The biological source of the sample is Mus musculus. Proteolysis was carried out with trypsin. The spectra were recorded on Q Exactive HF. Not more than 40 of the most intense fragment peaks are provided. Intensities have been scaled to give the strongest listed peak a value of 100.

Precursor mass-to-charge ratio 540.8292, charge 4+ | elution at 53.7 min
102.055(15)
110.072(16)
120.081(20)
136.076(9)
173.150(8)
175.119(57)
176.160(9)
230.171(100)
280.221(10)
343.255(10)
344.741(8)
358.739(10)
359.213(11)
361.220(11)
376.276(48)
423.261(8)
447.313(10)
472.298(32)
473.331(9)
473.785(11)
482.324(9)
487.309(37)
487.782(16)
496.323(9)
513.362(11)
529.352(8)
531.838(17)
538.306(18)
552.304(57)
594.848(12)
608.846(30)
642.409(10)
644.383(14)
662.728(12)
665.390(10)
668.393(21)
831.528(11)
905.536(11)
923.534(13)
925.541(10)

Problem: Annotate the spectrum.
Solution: [(175.119, "y1"), (831.528, "y5"), (529.352, "y7++"), (358.739, "b2++"), (423.261, "b3++"), (487.782, "b4++"), (552.304, "b5++"), (608.846, "b6++"), (665.390, "b7++"), (662.728, "b11+++"), (102.055, "E immonium"), (230.171, "whole tag")]

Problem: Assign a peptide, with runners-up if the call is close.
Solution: [+229.1629]-K[+229.1629]EEEELIALK[+229.1629]DR (prob. 0.99)

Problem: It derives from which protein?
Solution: Troponin T, slow skeletal muscle (Tnnt1, O88346), residues 91 to 102.